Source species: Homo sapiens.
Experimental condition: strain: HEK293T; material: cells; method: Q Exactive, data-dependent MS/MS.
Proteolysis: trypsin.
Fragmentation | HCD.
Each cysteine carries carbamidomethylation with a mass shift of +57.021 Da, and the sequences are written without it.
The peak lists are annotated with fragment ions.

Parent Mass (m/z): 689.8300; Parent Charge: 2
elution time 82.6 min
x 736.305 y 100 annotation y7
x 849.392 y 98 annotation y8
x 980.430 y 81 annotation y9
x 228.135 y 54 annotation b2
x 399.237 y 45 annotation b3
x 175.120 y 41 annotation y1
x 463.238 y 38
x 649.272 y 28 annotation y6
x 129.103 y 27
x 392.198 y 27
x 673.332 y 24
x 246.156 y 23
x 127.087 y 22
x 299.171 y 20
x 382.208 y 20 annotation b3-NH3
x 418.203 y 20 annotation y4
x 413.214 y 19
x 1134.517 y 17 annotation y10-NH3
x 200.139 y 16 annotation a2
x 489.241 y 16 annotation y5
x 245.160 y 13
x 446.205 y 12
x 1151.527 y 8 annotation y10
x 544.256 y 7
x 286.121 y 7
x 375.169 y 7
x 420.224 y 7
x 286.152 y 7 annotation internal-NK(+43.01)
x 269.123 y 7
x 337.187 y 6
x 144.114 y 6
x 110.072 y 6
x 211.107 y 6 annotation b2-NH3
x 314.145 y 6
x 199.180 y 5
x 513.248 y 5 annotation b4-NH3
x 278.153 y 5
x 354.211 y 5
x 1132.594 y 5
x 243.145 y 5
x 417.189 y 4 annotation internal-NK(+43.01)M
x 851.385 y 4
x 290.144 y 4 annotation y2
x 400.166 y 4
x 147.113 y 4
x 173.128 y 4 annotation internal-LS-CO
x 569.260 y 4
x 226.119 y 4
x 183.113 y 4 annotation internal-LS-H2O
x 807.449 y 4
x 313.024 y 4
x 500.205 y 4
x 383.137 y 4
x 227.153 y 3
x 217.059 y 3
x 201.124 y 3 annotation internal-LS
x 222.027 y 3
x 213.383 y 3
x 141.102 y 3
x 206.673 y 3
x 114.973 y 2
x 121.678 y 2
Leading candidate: INK(+43.01)MLSCAGADR - fairly high
Mods: carbamylation on K3; Precursor mass error: -2.8 ppm; Intensity explained: 61%; Backbone bonds with an ion: 9 of 11; Measured neutral mass: 1377.645 Da; Order taken from the database: I1-N2, G9-A10